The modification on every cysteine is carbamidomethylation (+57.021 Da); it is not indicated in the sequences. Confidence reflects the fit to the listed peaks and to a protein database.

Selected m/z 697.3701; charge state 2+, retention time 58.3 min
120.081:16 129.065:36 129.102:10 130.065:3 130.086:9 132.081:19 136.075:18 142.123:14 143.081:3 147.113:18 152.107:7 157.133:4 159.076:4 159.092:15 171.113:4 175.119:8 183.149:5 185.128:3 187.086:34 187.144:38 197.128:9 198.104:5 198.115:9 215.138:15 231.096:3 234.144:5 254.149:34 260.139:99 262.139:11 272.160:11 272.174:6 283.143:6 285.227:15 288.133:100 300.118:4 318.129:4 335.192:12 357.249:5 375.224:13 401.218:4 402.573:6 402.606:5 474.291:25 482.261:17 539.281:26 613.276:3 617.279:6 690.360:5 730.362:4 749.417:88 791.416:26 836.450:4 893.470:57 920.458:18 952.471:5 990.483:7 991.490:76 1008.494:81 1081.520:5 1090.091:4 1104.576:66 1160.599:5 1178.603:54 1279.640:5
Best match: LTGLDGSPLGFTSK at M+1
Match confidence: 0.90
Other possibilities: AIDSKYLEALDR (0.05)
More than one sequence is compatible with the scan.
Matched intensity: 43%
Precursor neutral mass: 1392.726 Da (M+1 peak)
Order taken from the database: P8-L9
Marked peaks for the leading candidate: 120.08 is imm(F), 129.10 is y(1)-18, 130.09 is y(1)-17, 147.11 is y(1), 159.08 is internal-TG, 171.11 is internal-GL, 187.14 is a(2), 197.13 is b(2)-18, 215.14 is b(2), 234.14 is y(2), 254.15 is b(3)-18, 272.16 is b(3), 335.19 is y(3), 482.26 is y(4), 539.28 is y(5), 749.42 is y(7), 836.45 is y(8), 893.47 is y(9), 990.48 is y(10)-18, 1008.49 is y(10), 1160.60 is y(12)-18, 1178.60 is y(12), 1279.64 is y(13)
Probably mixed in: TWLAESTEVLDK/2 at m/z 696.36, with 262.14 is y(2), 288.13 is b(2), 375.22 is y(3), 401.22 is b(3), 474.29 is y(4), 791.42 is y(7), 920.46 is y(8), 991.49 is y(9), 1104.58 is y(10)

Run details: Sample species: Schistosoma mansoni. Experimental condition: material: esophageal fragment of adult worm; time: adult, 45 days after mouse infection. The protease here was trypsin. MS instrument: Q Exactive HF.